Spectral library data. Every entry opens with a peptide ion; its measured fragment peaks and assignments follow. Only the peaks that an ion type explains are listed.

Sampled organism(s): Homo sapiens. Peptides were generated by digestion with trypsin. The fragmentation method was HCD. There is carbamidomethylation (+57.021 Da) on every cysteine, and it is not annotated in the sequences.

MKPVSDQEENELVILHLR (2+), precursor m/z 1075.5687
101.072 2 Imm-Q
110.072 7 Imm-H
169.134 9 internal-PV-CO
175.119 17 y1
197.129 6 internal-PV
284.161 7 internal-PVS
288.204 10 y2
399.189 11 internal-PVSD
425.262 19 y3
439.238 2 b4-NH3
527.247 3 internal-PVSDQ
538.346 23 y4
651.431 20 y5
656.291 3 internal-PVSDQE
658.324 8 b6
750.498 11 y6
847.941 9 y14 2+
863.585 8 y7
936.999 8 y16-H2O 2+
937.488 12 y16-NH3 2+
946.000 100 y16 2+
992.625 3 y8
1010.048 8 y17 2+
1066.574 3 precursor-H2O 2+
1067.060 10 precursor-NH3 2+
1106.671 9 y9
1235.716 10 y10
1364.752 10 y11
1492.817 7 y12
1607.844 5 y13
1694.875 10 y14
1890.997 6 y16
Chance of being right: 0.99

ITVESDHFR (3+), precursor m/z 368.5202
110.071 7 Imm-H
112.087 2 Imm-R-NH3
120.080 6 Imm-F
158.092 3 y1-NH3
173.128 100 internal-TV-CO
175.119 20 y1
183.112 8 internal-TV-H2O
187.144 15 a2
197.128 3 b2-H2O
201.123 31 internal-TV
211.108 2 internal-VE-H2O
215.139 6 b2
225.098 2 internal-DH-CO
229.118 5 internal-VE
230.126 6 y3 2+
253.093 4 internal-DH
285.134 2 internal-HF
287.640 2 y4 2+
305.161 3 y2-NH3
322.150 2 y5-H2O 2+
322.187 16 y2
331.155 7 y5 2+
340.124 4 internal-SDH
386.671 19 y6-H2O 2+
395.677 7 y6 2+
442.218 5 y3-NH3
445.211 5 y7 2+
459.245 52 y3
469.165 4 internal-ESDH
557.246 2 y4-NH3
574.272 9 y4
643.295 3 y5-H2O
644.276 5 y5-NH3
661.304 42 y5
772.336 14 y6-H2O
773.322 8 y6-NH3
790.346 83 y6
889.413 5 y7
Chance of being right: 0.99

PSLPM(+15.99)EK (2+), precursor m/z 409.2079
129.102 17 y1-H2O
130.086 9 y1-NH3
147.112 11 y1
157.097 24 a2
167.082 22 b2-H2O
173.128 2 internal-SL-CO
185.092 39 b2
201.124 2 internal-SL
245.095 12 internal-PM(+15.99)
258.144 3 y2-H2O
276.155 4 y2
280.165 14 b3-H2O
298.174 3 b3
359.191 3 y3-CH4SO
374.136 16 internal-PM(+15.99)E
377.210 29 precursor-CH4SO 2+
423.187 3 y3
456.244 48 y4-CH4SO
502.229 7 y4-H2O
520.242 100 y4
569.328 14 y5-CH4SO
633.327 26 y5
656.359 30 y6-CH4SO
720.359 73 y6
Chance of being right: 0.95

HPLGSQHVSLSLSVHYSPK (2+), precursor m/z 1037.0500
110.072 5 Imm-H
226.156 2 y2-H2O
235.120 27 b2
244.166 6 y2
301.130 2 internal-HY
330.194 26 b3-H2O
348.203 2 b3
388.164 3 internal-HYS
476.253 2 y4-H2O
494.263 7 y4
602.310 2 b6-H2O
613.316 2 y5-H2O
619.836 2 b12-H2O 2+
620.317 4 b6
631.322 11 y5
663.358 2 b13-H2O 2+
672.360 2 b13 2+
712.883 2 b14-H2O 2+
730.390 3 y6
739.365 2 b7-H2O
757.379 3 b7
781.421 6 b15-H2O 2+
790.425 5 b15 2+
817.424 4 y7
856.444 5 b8
862.949 6 b16-H2O 2+
871.953 4 b16 2+
906.465 14 b17-H2O 2+
910.985 3 y17-H2O 2+
915.469 11 b17 2+
919.996 22 y17 2+
930.508 2 y8
959.519 4 y18-H2O 2+
964.000 2 b18 2+
968.520 33 y18 2+
1017.541 5 y9
1028.047 100 precursor-H2O 2+
1056.562 2 b10
1130.634 2 y10
1217.659 11 y11
1256.690 2 b12
1316.717 5 y12
1343.700 1 b13
1424.762 6 b14-H2O
1442.786 5 b14
1453.787 5 y13
1579.838 3 b15
1725.900 13 y16
1742.916 2 b16
1838.975 8 y17
Chance of being right: 0.99

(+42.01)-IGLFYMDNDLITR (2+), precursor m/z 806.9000
120.081 66 Imm-F
128.107 11 a1
136.076 32 Imm-Y
175.119 11 y1
185.128 19 a2
195.112 25 b2-H2O
213.124 100 b2
215.139 6 internal-IT
276.167 10 y2
298.212 11 a3
326.207 44 b3
473.275 7 b4
502.336 29 y4
731.406 19 y6
846.436 11 y7
977.474 29 y8
1140.538 43 y9
1287.595 6 y10
Chance of being right: 0.90